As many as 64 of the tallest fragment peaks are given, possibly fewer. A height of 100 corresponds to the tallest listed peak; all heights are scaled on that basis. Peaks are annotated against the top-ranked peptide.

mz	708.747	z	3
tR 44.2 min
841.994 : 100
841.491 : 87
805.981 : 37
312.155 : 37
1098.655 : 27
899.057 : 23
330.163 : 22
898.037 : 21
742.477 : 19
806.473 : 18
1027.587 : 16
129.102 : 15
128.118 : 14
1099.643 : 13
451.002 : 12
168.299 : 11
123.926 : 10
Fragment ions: 841.994 [y17++ isotope]; 841.491 [y17++]; 805.981 [y16++]; 312.155 [b3-H2O]; 1098.655 [y11]; 330.163 [b3]; 898.037 [y18++]; 742.477 [y7]; 129.102 [y1-H2O]
Candidates: {"ESLIAGVDKLADAVKVTLGPK": "90%"}
Chemical formula: C95H166N24O30
Explained intensity: 76%
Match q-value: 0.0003
Species: Eubacterium maltosivorans

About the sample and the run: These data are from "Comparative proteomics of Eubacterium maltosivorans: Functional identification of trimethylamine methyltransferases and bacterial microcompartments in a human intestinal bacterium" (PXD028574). The sample derives from Eubacterium maltosivorans. Experimental condition: material: cells; medium: basal medium with 2.5 g/L peptone and 2.5 g/L yeast extract; treatment: carnitine; dose: 20 mM; time: late exponential phase. For digestion, trypsin was used. Fragmentation: HCD; instrument: Orbitrap Exploris 480.